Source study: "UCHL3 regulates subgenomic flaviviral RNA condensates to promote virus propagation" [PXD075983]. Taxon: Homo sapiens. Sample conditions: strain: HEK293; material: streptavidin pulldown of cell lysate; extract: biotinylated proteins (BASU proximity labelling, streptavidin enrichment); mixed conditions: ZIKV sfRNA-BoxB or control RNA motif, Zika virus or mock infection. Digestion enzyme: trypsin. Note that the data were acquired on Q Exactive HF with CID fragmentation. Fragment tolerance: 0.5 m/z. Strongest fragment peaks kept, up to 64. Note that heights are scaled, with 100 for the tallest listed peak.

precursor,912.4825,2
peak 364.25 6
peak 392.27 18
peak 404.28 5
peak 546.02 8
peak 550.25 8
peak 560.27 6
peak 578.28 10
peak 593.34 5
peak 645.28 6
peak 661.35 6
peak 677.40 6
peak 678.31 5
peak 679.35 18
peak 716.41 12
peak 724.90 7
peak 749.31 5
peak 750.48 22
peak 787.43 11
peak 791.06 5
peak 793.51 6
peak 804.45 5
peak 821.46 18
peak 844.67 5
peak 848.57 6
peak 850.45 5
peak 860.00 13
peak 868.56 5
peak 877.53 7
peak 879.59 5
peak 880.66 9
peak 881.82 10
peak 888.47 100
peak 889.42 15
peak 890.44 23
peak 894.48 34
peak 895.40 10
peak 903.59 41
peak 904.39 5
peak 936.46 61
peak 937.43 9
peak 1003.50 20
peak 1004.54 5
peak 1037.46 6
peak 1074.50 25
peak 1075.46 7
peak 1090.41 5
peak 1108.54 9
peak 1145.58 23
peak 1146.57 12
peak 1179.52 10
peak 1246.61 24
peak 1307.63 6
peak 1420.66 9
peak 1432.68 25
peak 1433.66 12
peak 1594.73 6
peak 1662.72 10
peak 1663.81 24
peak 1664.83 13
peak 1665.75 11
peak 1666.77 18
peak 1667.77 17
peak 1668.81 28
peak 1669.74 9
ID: [TMTpro]-SWTAADTAAQITQR
Confidence: firm, 99%
Elemental formula: C72[13C]7H127N21[15N]2O26 | Theoretical neutral mass: 1822.9498 Da | Precursor error: +0.3 ppm | Bonds covered: 11 of 13 | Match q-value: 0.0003 | Precursor neutral mass: 1822.950 Da
Fragment assignments: 364.25 [a1] | 392.27 [b1] | 404.28 [y3] | 550.25 [a2] | 560.27 [b2-18] | 578.28 [b2] | 645.28 [y5] | 661.35 [b3-18] | 679.35 [b3] | 716.41 [y6] | 750.48 [b4] | 787.43 [y7] | 793.51 [a5] | 804.45 [b5-17] | 821.46 [b5] | 888.47 [y8] | 889.42 [y8 13C] | 903.59 [precursor-18^2] | 936.46 [b6] | 937.43 [b6 13C] | 1003.50 [y9] | 1004.54 [y9 13C] | 1037.46 [b7] | 1074.50 [y10] | 1075.46 [y10 13C] | 1090.41 [b8-18] | 1108.54 [b8] | 1145.58 [y11] | 1146.57 [y11 13C] | 1179.52 [b9] | 1246.61 [y12] | 1307.63 [b10] | 1420.66 [b11] | 1432.68 [y13] | 1433.66 [y13 13C]